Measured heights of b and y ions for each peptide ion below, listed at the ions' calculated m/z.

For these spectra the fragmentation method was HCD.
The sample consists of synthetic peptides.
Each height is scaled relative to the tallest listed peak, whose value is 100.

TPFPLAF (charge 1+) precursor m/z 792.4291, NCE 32
166.086 12 y1
199.108 26 b2
237.123 14 y2
346.176 39 b3
350.207 9 y3
443.229 21 b4
447.260 100 y4
556.313 13 b5
594.329 18 y5
627.350 15 b6

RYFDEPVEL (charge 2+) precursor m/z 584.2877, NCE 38
132.102 21 y1
261.145 2 y2
320.172 3 b2
467.240 5 b3
582.267 63 b4
711.310 100 b5
808.362 7 b6
907.431 17 b7
1036.473 9 b8

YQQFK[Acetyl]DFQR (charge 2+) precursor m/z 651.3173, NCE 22
175.119 8 y1
292.129 70 b2
303.178 7 y2
420.188 20 b3
450.246 9 y3
505.756 21 y7(2+)
565.273 25 y4
567.256 9 b4
569.786 16 y8(2+)
735.378 25 y5
737.362 9 b5
852.389 5 b6
882.447 45 y6
999.457 1 b7
1010.505 100 y7
1127.516 4 b8

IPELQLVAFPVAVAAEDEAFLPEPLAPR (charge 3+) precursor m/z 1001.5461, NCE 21
272.172 18 y2
343.209 14 y3
553.346 15 y5
581.329 1 b5
682.388 2 y6
694.413 3 b6
779.441 100 y7
793.482 9 b7
864.519 10 b8
892.525 25 y8
1011.587 25 b9
1039.594 19 y9
1110.631 8 y10
1207.708 4 b11
1354.700 4 y12
1377.814 10 b13
1448.851 6 b14
1483.743 2 y13
1519.888 3 b15
1554.780 1 y14
1648.931 2 b16
1964.037 1 b19

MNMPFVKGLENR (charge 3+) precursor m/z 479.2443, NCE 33
175.119 6 y1
246.091 43 b2
289.162 17 y2
358.706 12 y6(2+)
377.131 3 b3
408.240 7 y7(2+)
418.204 8 y3
474.184 1 b4
481.775 16 y8(2+)
530.301 100 y9(2+)
531.289 14 y4
588.310 71 y5
595.821 20 y10(2+)
652.843 13 y11(2+)
716.405 51 y6
815.473 30 y7
962.542 16 y8
1059.595 28 y9

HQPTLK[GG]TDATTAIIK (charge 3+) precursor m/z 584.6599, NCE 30
147.113 20 y1
260.197 19 y2
266.125 100 b2
359.229 1 y7(2+)
363.178 1 b3
373.281 8 y3
410.227 12 b6(2+)
444.318 6 y4
460.751 7 b7(2+)
464.225 13 b4
467.266 4 y9(2+)
518.265 6 b8(2+)
545.366 13 y5
553.783 2 b9(2+)
577.309 40 b5
588.335 16 y10(2+)
604.307 2 b10(2+)
644.877 6 y11(2+)
646.413 29 y6
690.349 5 b12(2+)
695.401 2 y12(2+)
717.451 39 y7
743.927 26 y13(2+)
746.891 2 b13(2+)
807.957 1 y14(2+)
819.447 10 b6
832.477 45 y8
933.525 59 y9
1175.663 4 y10

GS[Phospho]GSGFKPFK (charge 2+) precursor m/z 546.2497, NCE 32
147.113 45 y1
294.181 23 y2
333.702 1 y5(2+)
362.213 5 y6(2+)
391.234 100 y3
405.729 11 y7(2+)
434.240 11 y8(2+)
519.329 20 y4
666.397 11 y5
723.419 39 y6
810.451 32 y7
867.472 5 y8

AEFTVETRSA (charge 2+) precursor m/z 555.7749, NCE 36
177.087 3 y2
201.087 72 b2
333.188 6 y3
348.155 7 b3
434.236 65 y4
449.203 4 b4
563.278 93 y5
662.347 94 y6
763.394 100 y7
910.463 80 y8
1021.495 3 b9
1039.505 1 y9

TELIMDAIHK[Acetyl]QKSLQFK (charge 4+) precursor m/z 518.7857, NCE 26
147.113 2 y1
231.098 55 b2
294.181 2 y2
344.182 11 b3
395.896 2 y9(3+)
457.266 2 b4
495.612 2 y12(3+)
524.811 2 y8(2+)
535.324 1 y4
539.292 27 y13(3+)
576.987 24 y14(3+)
593.341 12 y9(2+)
614.682 46 y15(3+)
622.356 5 y5
649.883 8 y10(2+)
685.401 12 y11(2+)
742.915 43 y12(2+)
808.435 100 y13(2+)
864.977 15 y14(2+)
1048.615 2 y8

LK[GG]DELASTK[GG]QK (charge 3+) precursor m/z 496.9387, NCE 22
147.113 7 y1
259.158 1 y3(2+)
275.171 19 y2
300.653 2 b4(2+)
309.682 14 y4(2+)
353.198 55 y5(2+)
356.229 4 b2
357.195 15 b5(2+)
388.717 30 y6(2+)
392.714 33 b6(2+)
436.230 10 b7(2+)
445.259 3 y7(2+)
471.256 4 b3
517.309 35 y3
567.293 6 y9(2+)
600.299 37 b4
607.822 12 b9(2+)
618.357 39 y4
671.852 7 b10(2+)
688.362 23 y10(2+)
705.389 100 y5
713.383 76 b5
776.426 29 y6
784.420 42 b6
871.452 7 b7
889.510 1 y7
972.500 2 b8

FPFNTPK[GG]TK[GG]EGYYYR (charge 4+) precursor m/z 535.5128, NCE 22
175.119 4 y1
245.128 11 b2
251.126 11 y3(2+)
332.658 7 y4(2+)
338.182 24 y2
361.169 4 y5(2+)
392.197 4 b3
425.690 2 y6(2+)
430.559 3 b9(3+)
473.574 9 b10(3+)
473.743 8 b7(2+)
492.581 5 b11(3+)
501.246 66 y3
506.240 13 b4
511.588 31 y10(3+)
524.267 4 b8(2+)
545.271 6 y11(3+)
546.759 11 y7(2+)
546.935 7 b12(3+)
597.283 41 y8(2+)
601.290 3 b13(3+)
607.287 23 b5
632.308 19 y13(3+)
645.336 5 b9(2+)
664.309 13 y4
664.659 100 y14(3+)
709.857 13 b10(2+)
718.352 13 y9(2+)
721.330 36 y5
738.367 8 b11(2+)
766.878 45 y10(2+)
817.402 4 y11(2+)
819.899 10 b12(2+)
850.373 12 y6
874.424 3 y12(2+)

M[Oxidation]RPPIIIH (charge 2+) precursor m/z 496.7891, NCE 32
156.077 100 y1
249.628 2 b4(2+)
269.161 20 y2
304.144 5 b2
306.170 2 b5(2+)
362.712 1 b6(2+)
382.245 3 y3
611.333 22 b5
689.434 9 y6
724.417 38 b6
837.502 33 b7